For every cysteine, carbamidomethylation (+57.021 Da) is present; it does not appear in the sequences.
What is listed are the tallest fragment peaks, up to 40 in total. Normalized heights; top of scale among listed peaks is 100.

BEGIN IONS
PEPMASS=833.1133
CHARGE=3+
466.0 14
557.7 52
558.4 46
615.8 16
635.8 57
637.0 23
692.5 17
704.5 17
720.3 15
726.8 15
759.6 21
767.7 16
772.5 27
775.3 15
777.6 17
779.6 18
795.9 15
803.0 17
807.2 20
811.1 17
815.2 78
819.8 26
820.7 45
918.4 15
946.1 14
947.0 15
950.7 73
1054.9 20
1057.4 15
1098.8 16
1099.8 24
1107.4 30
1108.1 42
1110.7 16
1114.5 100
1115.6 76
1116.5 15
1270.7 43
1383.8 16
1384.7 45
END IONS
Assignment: GVQPLLDAVVDYLPSPIDLPTM[Oxidation]K 0.90
Modified residues: oxidation on M22 | Monoisotopic mass: 2496.3186 Da | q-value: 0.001 | Source protein: Elongation factor G, chloroplastic (KP509_04G106300, A0A8T2UVZ8) | Protein positions: 352-374
Annotated peaks: y6 = 720.3, y8++ = 466.0, y10 = 1114.5, y10++ = 557.7, y14++ = 803.0, b12 = 1270.7, b12++ = 635.8, b13 = 1383.8, b13++ = 692.5, b18++ = 947.0, y20++ or b11 = 1107.4, y10 M+1 = 1115.6

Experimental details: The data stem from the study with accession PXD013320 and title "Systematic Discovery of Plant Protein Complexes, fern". The analysed material came from Ceratopteris richardii. The digest was prepared with trypsin. The spectra were recorded on Orbitrap Fusion. The fragment scans are low resolution (about ±0.5 m/z).